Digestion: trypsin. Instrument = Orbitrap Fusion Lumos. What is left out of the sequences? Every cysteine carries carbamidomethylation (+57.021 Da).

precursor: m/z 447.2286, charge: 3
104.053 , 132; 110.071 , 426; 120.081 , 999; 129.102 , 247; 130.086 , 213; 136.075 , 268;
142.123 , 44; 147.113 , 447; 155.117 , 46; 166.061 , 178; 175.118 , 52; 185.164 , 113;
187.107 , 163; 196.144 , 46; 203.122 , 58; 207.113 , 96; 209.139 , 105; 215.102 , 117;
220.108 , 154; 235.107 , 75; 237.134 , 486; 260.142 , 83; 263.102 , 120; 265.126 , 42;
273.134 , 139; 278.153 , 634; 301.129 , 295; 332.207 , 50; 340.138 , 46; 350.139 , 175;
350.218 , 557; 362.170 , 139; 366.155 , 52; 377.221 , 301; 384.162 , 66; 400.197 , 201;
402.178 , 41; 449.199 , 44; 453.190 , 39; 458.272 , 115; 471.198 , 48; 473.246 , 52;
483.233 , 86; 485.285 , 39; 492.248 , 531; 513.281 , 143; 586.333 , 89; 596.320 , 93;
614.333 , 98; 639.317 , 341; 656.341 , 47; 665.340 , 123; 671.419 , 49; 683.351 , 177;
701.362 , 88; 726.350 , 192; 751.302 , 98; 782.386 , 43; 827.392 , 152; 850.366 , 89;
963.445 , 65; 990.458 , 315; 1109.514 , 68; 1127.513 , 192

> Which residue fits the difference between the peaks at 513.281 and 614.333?
The separation is 101.052, consistent with threonine (T) at residue mass 101.048.

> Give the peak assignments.
147.113 [y1]; 278.153 [y2]; 377.221 [y3]; 492.248 [y4]; 639.317 [y5]; 726.350 [y6]; 827.392 [y7]; 990.458 [y8]; 1127.513 [y9]; 350.218 [b3]; 513.281 [b4]; 614.333 [b5]; 701.362 [b6]; 129.102 [y1-H2O]; 130.086 [y1-NH3]; 260.142 [y2-H2O]; 1109.514 [y9-H2O]; 332.207 [b3-H2O]; 596.320 [b5-H2O]; 683.351 [b6-H2O]; 185.164 [a2]; 485.285 [a4]; 586.333 [a5]; 187.107 [internal-DV-CO]; 207.113 [internal-SF-CO]; 209.139 [internal-VH-CO]; 215.102 [internal-DV]; 235.107 [internal-SF]; 237.134 [internal-VH]; 263.102 [internal-FD]; 273.134 [internal-HY-CO]; 301.129 [internal-HY]; 362.170 [internal-FDV]; 400.197 [internal-VHY]; 402.178 [internal-HYT]; 449.199 [internal-SFDV]; 104.053 [immonium M]; 110.071 [immonium H]; 120.081 [immonium F]; 136.075 [immonium Y]

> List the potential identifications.
* IVHYTSFDVMK (very high, 99%)

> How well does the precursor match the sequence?
Theory gives m/z 447.2287; the error is then -0.2 ppm.

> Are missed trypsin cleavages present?
Zero.

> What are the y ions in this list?
y1, y2, y3, y4, y5, y6, y7, y8 and y9.